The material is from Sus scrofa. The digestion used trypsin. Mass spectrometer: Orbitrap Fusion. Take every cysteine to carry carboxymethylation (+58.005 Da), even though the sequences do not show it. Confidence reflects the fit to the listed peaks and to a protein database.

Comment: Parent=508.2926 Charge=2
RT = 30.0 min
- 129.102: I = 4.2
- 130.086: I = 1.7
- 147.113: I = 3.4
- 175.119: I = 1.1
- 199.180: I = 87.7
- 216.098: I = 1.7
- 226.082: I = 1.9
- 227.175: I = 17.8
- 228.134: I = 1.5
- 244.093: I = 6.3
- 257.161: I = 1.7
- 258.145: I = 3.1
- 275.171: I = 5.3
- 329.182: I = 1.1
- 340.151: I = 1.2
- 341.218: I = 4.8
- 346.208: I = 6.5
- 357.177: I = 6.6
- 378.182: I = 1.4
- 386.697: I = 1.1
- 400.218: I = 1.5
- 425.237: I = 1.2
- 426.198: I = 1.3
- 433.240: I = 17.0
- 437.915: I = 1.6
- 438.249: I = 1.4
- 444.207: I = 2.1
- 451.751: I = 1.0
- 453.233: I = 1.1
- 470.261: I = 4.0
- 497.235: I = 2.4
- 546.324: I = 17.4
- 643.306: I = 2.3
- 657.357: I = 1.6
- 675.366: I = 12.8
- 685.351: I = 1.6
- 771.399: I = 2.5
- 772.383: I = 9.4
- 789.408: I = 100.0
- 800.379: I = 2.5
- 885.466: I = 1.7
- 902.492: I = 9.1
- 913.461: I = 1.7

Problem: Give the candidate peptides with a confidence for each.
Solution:
1) LINELSAQK [very high]

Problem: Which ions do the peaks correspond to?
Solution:
* 147.113 = y_1
* 275.171 = y_2
* 346.208 = y_3
* 433.240 = y_4
* 546.324 = y_5
* 675.366 = y_6
* 789.408 = y_7
* 902.492 = y_8
* 451.751 = y_8^2
* 227.175 = b_2
* 341.218 = b_3
* 470.261 = b_4
* 129.102 = y_1-H2O
* 130.086 = y_1-NH3
* 257.161 = y_2-H2O
* 258.145 = y_2-NH3
* 329.182 = y_3-NH3
* 657.357 = y_6-H2O
* 771.399 = y_7-H2O
* 772.383 = y_7-NH3
* 386.697 = y_7-NH3^2
* 885.466 = y_8-NH3
* 453.233 = b_4-NH3
* 199.180 = a_2
* 216.098 = internal NE-CO
* 226.082 = internal NE-H2O
* 228.134 = internal IN
* 244.093 = internal NE
* 357.177 = internal INE
* 400.218 = internal LSAQ
* 444.207 = internal NELS

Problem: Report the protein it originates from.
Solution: Myosin-4 (MYH4, Q9TV62), residues 1271 to 1279; number of other genes with the same peptide: 9.

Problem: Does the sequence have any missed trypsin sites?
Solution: Zero missed sites.

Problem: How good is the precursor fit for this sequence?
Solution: That is an error of -0.3 ppm, since the calculated m/z is 508.2928.